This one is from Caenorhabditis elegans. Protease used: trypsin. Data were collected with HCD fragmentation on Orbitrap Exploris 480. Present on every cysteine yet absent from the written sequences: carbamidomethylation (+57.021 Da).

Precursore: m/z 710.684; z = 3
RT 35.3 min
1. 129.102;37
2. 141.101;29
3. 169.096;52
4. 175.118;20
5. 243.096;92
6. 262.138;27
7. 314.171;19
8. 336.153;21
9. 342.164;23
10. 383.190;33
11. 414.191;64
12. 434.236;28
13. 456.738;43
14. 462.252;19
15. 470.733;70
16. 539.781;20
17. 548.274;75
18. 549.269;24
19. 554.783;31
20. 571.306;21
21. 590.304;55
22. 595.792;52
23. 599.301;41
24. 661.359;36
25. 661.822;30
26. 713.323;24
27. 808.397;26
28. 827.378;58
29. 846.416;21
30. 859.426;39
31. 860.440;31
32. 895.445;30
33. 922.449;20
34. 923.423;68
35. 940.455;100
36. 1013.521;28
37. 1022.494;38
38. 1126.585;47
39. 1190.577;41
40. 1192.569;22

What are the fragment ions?
141.101 internal PA-CO | 169.096 internal PA | 175.118 y1 | 243.096 b2 | 314.171 a3 | 342.164 b3 | 383.190 internal PAVD | 414.191 b7++ | 434.236 y4 | 470.733 b8++ | 548.274 y5 | 554.783 b10++ | 595.792 y11++ | 599.301 internal PHHNI | 661.359 y6 | 661.822 b12++ | 713.323 b6 | 808.397 y7 | 827.378 b7 | 846.416 y15++ | 859.426 y8-CH4SO | 922.449 b8-H2O | 923.423 y8 | 940.455 b8 | 1022.494 y9 | 1126.585 y11-CH4SO | 1190.577 y11

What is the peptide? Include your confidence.
1) (ac)-AEVPHHNIPAVDM(ox)LNATSR: confident

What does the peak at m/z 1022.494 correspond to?
m/z: 1022.494 | Ion: y9 | Description: the last 9 residues (VDMLNATSR), charge 1+

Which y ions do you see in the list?
y1, y4, y5, y6, y7, y8, y9, y11 and y15.